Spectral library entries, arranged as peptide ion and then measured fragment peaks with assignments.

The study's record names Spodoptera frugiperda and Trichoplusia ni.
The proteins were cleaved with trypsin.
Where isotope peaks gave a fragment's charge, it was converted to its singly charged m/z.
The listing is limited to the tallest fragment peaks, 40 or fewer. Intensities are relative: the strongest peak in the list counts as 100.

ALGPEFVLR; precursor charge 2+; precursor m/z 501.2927
127.087 6 int(GP-CO)
155.082 7 int(GP)
157.134 30 a(2)+
175.119 5 y(1)+
185.129 10 b(2)+
199.108 2 int(PE-CO)
227.103 3 int(PE)
242.150 3 b(3)+
284.124 5 int(GPE)
288.203 4 y(2)+
387.272 8 y(3)+
400.228 2 y(7)-H2O++
403.199 1
431.195 1 int(GPEF)
530.264 1
534.340 26 y(4)+
645.372 6 y(5)-H2O+
663.383 23 y(5)+
742.430 2 y(6)-H2O+
760.436 46 y(6)+
800.432 3 y(7)-NH3+
800.438 1
817.457 100 y(7)+
930.538 3 y(8)+
940.526 11
Match confidence: very high, 99%